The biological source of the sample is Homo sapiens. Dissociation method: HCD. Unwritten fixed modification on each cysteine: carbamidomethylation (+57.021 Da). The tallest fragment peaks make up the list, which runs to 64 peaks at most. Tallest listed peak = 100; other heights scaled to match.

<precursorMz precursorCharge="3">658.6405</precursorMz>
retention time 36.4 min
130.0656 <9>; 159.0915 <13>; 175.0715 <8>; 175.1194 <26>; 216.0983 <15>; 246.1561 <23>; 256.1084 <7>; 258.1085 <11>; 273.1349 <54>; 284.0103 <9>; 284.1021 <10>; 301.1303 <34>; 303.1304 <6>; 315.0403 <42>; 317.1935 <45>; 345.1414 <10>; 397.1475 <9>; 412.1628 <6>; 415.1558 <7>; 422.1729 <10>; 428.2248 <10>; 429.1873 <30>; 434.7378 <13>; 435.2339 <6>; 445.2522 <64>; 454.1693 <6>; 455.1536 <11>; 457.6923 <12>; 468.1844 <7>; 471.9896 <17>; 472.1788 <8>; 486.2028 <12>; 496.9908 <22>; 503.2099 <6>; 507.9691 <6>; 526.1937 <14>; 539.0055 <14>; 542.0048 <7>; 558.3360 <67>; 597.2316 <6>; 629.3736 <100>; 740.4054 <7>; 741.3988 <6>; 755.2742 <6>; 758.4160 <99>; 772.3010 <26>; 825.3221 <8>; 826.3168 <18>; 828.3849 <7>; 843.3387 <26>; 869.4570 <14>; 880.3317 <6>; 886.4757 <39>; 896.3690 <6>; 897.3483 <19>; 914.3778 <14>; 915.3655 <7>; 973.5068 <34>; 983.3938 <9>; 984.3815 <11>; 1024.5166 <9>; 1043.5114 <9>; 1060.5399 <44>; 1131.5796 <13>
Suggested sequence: NWQGGGGDAASSQEALQAAR (0.99)
Mods: none
Chemical formula: C80H124N28O31
Calculated monoisotopic mass: 1972.8987 Da
Precursor mass error: +0.5 ppm
Intensity explained: 76%
Organism: Homo sapiens
Stretches of unproven order: N1-W2, G4-D8
Fragment matches:
130.0656 <9> unassigned; 159.0915 <13> W immonium; 175.0715 <8> int(SS); 175.1194 <26> y(1); 216.0983 <15> int(SQ); 246.1561 <23> y(2); 256.1084 <7> unassigned; 258.1085 <11> int(QE); 273.1349 <54> a(2); 284.0103 <9> unassigned; 284.1021 <10> b(2)-NH3; 301.1303 <34> b(2); 303.1304 <6> int(SSQ); 315.0403 <42> unassigned; 317.1935 <45> y(3); 345.1414 <10> int(SQE); 397.1475 <9> unassigned; 412.1628 <6> b(3)-NH3; 415.1558 <7> unassigned; 422.1729 <10> unassigned; 428.2248 <10> y(4)-NH3; 429.1873 <30> b(3); 434.7378 <13> y(8)-H2O++; 435.2339 <6> unassigned; 445.2522 <64> y(4); 454.1693 <6> unassigned; 455.1536 <11> unassigned; 457.6923 <12> unassigned; 468.1844 <7> unassigned; 471.9896 <17> unassigned; 472.1788 <8> unassigned; 486.2028 <12> unassigned; 496.9908 <22> unassigned; 503.2099 <6> unassigned; 507.9691 <6> unassigned; 526.1937 <14> unassigned; 539.0055 <14> unassigned; 542.0048 <7> unassigned; 558.3360 <67> y(5); 597.2316 <6> unassigned; 629.3736 <100> y(6); 740.4054 <7> y(7)-H2O; 741.3988 <6> unassigned; 755.2742 <6> b(8)-NH3; 758.4160 <99> y(7); 772.3010 <26> b(8); 825.3221 <8> b(9)-H2O; 826.3168 <18> b(9)-NH3; 828.3849 <7> y(18)-H2O++; 843.3387 <26> b(9); 869.4570 <14> unassigned; 880.3317 <6> unassigned; 886.4757 <39> y(8); 896.3690 <6> b(10)-H2O; 897.3483 <19> b(10)-NH3; 914.3778 <14> b(10); 915.3655 <7> unassigned; 973.5068 <34> y(9); 983.3938 <9> b(11)-H2O; 984.3815 <11> b(11)-NH3; 1024.5166 <9> unassigned; 1043.5114 <9> y(10)-NH3; 1060.5399 <44> y(10); 1131.5796 <13> y(11)